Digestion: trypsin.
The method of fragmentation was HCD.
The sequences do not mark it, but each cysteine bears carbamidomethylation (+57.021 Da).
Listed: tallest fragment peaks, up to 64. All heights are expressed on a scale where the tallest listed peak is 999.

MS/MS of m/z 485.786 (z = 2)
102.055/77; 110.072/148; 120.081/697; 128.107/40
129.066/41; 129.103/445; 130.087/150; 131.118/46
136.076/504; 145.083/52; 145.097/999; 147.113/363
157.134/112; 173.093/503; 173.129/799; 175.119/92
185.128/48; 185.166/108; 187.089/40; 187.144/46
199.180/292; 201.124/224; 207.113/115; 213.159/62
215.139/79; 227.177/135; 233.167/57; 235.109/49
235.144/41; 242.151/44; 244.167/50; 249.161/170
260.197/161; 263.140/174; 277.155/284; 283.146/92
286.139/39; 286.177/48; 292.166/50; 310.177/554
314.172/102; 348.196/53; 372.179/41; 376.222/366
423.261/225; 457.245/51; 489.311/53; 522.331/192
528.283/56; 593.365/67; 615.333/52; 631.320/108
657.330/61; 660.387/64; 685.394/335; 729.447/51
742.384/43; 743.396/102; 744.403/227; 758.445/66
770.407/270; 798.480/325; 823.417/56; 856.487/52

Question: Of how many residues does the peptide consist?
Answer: 8 residues.

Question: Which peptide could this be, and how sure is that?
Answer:
#1 TAIYVIYK | almost certain

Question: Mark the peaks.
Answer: y1-H2O at 129.103, y1-NH3 at 130.087, imm. Y at 136.076, a2 at 145.097, y1 at 147.113, b2 at 173.093, b3 at 286.177, y2-H2O at 292.166, y2 at 310.177, int. AIY at 348.196, int. IYV at 376.222, y3 at 423.261, int. IYVI at 489.311, y4 at 522.331, y5 at 685.394, y6 at 798.480

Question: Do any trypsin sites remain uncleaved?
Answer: No missed sites.

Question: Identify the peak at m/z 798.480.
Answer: Identity of m/z 798.480: y6 - the last 6 residues (IYVIYK), charge 1+.

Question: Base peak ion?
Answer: It is a2 at m/z 145.097: the first 2 residues (TA), charge 1+, minus CO.

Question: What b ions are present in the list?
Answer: b2 and b3.